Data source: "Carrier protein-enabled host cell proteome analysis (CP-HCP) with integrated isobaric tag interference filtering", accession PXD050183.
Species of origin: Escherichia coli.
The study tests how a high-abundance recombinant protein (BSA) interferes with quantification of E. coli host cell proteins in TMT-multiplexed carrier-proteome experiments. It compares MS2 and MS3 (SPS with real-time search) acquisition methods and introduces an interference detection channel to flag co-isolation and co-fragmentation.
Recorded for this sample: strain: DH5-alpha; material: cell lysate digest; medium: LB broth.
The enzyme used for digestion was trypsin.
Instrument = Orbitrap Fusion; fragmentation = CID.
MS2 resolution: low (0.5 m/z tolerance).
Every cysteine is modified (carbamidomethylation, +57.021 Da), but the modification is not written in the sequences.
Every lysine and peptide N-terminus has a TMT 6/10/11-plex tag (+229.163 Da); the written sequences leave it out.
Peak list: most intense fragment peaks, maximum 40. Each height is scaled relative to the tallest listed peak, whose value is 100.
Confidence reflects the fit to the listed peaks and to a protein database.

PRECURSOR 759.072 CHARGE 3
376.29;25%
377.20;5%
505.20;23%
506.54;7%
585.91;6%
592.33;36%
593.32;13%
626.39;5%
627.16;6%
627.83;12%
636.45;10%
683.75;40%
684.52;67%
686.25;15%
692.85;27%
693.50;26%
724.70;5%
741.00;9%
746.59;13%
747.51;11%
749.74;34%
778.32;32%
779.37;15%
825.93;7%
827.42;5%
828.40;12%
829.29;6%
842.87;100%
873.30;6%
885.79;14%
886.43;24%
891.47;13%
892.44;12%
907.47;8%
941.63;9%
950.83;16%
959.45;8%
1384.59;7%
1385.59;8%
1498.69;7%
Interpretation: MGPSPEPNMTILWSEK (0.90)
Calculated monoisotopic mass: 2274.1794 Da
Bond coverage: 8 of 15
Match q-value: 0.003
Organism: Escherichia coli
Observed mass: 2274.194 Da
Specificity: one end was not made by the enzyme
Order taken from the database: M1-E6, P7-M9
Peak assignments:
376.29;25% y1
377.20;5% y1 M+1
505.20;23% y2
506.54;7% ?
585.91;6% b9 2+
592.33;36% y3
593.32;13% y3 M+1
626.39;5% ?
627.16;6% b10-H2O 2+
627.83;12% ?
636.45;10% b10 2+
683.75;40% b11-H2O 2+
684.52;67% ?
686.25;15% ?
692.85;27% b11 2+
693.50;26% ?
724.70;5% y10 2+
741.00;9% ?
746.59;13% ?
747.51;11% ?
749.74;34% b12 2+
778.32;32% y4
779.37;15% y4 M+1
825.93;7% ?
827.42;5% ?
828.40;12% b6
829.29;6% b6 M+1
842.87;100% b13 2+
873.30;6% ?
885.79;14% ?
886.43;24% b14 2+
891.47;13% y5
892.44;12% ?
907.47;8% b7-H2O
941.63;9% b15-H2O 2+
950.83;16% b15 2+
959.45;8% ?
1384.59;7% b11
1385.59;8% b11 M+1
1498.69;7% ?